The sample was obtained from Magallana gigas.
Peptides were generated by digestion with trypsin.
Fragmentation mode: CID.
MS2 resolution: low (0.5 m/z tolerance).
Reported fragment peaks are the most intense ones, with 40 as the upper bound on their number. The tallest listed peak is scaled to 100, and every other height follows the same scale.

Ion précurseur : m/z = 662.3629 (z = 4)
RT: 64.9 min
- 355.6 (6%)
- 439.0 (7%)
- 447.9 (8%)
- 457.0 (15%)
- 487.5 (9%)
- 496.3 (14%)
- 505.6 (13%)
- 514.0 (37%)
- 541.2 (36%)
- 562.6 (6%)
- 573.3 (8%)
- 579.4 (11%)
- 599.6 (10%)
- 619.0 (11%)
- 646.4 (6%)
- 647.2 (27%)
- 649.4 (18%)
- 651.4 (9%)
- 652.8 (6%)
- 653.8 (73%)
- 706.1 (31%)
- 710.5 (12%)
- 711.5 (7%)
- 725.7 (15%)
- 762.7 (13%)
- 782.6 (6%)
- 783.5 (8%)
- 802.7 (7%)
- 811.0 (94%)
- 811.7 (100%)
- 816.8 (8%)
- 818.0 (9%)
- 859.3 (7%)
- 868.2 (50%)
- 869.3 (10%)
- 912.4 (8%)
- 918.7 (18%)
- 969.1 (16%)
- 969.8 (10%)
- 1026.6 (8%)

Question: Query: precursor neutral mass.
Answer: 2645.422 Da, obtained as 4 × (m/z − 1.00728).

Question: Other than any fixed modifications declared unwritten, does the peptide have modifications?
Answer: No, nothing to report.

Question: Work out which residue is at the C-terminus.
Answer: Lysine, K.

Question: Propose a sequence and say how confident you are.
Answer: AKHFLITTNPLNVLATEAELDHAK
Estimated confidence: 0.99

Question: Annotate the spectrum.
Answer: b6++ (355.6), b8++ or y8++ (457.0), b9++ (514.0), y15+++ (541.2), b10++ (562.6), y11++ (599.6), b11++ (619.0), y18+++ (646.4), y13++ (706.1), b6 (710.5), b6 M+1 (711.5), b13++ (725.7), y14++ (762.7), y7 (783.5), y15++ (811.0), b15++ (818.0), b16++ or y16++ (868.2), y8 or b8 (912.4), y17++ (918.7), y18++ (969.1), b9 (1026.6)

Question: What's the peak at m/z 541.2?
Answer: That peak, m/z 541.2, is y15+++: the last 15 residues (PLNVLATEAELDHAK), charge 3+.

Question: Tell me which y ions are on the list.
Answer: y7, y11, y13, y14, y15, y17 and y18.